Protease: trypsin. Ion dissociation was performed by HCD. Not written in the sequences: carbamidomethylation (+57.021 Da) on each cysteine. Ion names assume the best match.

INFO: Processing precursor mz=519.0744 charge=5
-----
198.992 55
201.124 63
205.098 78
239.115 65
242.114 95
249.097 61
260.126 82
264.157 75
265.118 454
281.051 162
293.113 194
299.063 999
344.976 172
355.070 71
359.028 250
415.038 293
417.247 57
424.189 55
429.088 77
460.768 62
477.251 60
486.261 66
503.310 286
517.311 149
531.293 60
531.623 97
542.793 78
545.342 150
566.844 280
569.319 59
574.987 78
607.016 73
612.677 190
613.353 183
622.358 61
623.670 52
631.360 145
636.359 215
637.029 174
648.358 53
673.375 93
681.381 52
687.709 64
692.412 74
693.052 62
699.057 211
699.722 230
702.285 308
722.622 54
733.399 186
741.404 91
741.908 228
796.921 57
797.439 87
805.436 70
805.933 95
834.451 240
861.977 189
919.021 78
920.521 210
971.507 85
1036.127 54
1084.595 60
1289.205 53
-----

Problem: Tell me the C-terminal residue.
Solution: It is lysine (K).

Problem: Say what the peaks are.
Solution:
* 733.399 = y6
* 834.451 = y7 +T
* 971.507 = y8 +H
* 486.261 = y8++
* 1084.595 = y9 +I
* 542.793 = y9++
* 741.404 = y12++ +HFI
* 805.436 = y13++ +Q
* 861.977 = y14++ +I
* 574.987 = y14+++
* 612.677 = y15+++ +L
* 636.359 = y16+++ +A
* 699.057 = y18+++ +ST
* 205.098 = b2 +GF
* 477.251 = y8-H2O++
* 796.921 = y13-NH3++
* 242.114 = int(STA-H2O)
* 260.126 = int(STA)
* 805.933 = y13++ iso1

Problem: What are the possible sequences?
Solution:
* GFYESTALIQHFIIHTGERPFK (almost certain)

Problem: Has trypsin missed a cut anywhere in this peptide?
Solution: Missed cleavages: none.